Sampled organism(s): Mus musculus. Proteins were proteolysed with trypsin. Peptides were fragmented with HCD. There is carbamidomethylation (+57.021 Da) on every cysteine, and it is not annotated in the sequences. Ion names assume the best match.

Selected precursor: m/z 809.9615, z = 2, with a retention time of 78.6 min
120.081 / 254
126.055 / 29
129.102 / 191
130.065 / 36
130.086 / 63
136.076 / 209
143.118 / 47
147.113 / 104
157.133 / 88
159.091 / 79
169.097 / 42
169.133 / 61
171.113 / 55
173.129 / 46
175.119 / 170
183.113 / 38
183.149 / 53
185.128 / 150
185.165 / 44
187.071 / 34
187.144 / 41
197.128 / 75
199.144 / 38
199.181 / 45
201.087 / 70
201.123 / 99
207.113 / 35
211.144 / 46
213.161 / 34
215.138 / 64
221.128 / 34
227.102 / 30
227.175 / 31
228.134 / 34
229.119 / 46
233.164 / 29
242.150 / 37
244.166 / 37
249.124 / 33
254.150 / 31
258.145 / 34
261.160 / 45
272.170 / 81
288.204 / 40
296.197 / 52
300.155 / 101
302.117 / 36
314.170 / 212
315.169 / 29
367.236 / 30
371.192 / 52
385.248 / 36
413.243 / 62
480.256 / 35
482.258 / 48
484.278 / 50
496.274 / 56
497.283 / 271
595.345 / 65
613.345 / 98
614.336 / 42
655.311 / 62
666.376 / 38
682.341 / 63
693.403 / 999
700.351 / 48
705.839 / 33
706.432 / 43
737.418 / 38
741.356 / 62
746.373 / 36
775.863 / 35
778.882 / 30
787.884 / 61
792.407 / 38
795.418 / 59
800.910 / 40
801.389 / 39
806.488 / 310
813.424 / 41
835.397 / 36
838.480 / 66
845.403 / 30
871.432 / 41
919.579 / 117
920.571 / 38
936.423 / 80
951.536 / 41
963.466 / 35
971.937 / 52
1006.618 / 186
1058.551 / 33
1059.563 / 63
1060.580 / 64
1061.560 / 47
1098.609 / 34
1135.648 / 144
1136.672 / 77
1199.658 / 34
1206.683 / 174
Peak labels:
ion	m/z
y7	693.403
y8	806.488
y5	497.283
b3	314.170
y12	1206.683
y1	175.119
b2	185.128
y11	1135.648
y9	919.579
internal-AEV	300.155
internal-SL	201.123
a2	157.133
y2	272.170
internal-PV	197.128
internal-AE	201.087
b7-H2O	682.341
b4	413.243
internal-PV-CO	169.133
b8-H2O	795.418
internal-VA	171.113
internal-IP-CO	183.149
internal-AEVA	371.192
b5	484.278
b7	700.351
internal-VA-CO	143.118
internal-SL-CO	173.129
internal-EV	229.119
internal-IP	211.144
internal-LI-CO	199.181
internal-AP	169.097
internal-SL-H2O	183.113
y5-NH3	480.256
internal-LI	227.175
internal-VPG	254.150
Proposed peptide: LAEVAESLIPVPGAPR, probability 99%
Modifications: none
Chemical formula: C73H123N19O22
Explained intensity: 52%
Cleavages seen: 10 of 15
From protein: Transmembrane protein 102 (Tmem102, Q3UPR7)
Neutral mass: 1617.908 Da